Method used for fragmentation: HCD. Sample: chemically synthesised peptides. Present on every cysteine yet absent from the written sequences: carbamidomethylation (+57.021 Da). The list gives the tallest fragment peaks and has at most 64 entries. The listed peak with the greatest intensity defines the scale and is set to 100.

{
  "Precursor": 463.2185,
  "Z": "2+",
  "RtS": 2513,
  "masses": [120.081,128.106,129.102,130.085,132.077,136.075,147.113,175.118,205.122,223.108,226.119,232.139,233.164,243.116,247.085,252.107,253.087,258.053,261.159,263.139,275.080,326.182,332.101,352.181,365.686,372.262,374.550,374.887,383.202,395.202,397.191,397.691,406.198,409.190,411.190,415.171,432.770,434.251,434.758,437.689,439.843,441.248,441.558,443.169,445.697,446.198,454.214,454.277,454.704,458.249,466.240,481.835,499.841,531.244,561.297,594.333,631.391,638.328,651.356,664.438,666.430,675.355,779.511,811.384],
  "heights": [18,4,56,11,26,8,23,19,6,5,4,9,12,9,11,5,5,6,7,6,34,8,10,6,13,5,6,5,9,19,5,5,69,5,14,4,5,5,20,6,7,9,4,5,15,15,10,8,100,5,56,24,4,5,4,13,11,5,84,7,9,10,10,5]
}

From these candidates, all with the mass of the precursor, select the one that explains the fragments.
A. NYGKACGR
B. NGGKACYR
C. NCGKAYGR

NCGKAYGR, option C. The b and y ions that match come to 4 for A, 3 for B and 11 for C.

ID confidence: 99%
Peak annotations:
| m/z | ion |
|---|---|
| 175.118 | y_1+ |
| 232.139 | y_2+ |
| 395.202 | y_3+ |
| 466.240 | y_4+ |
| 594.333 | y_5+ |
| 651.356 | y_6+ |
| 326.182 | y_6++ |
| 811.384 | y_7+ |
| 406.198 | y_7++ |
| 275.080 | b_2+ |
| 332.101 | b_3+ |
| 258.053 | b_2-NH3+ |
| 443.169 | b_4-NH3+ |
| 247.085 | a_2+ |
| 454.214 | prec-H2O++ |
| 454.704 | prec-NH3++ |
| 136.075 | imm Y |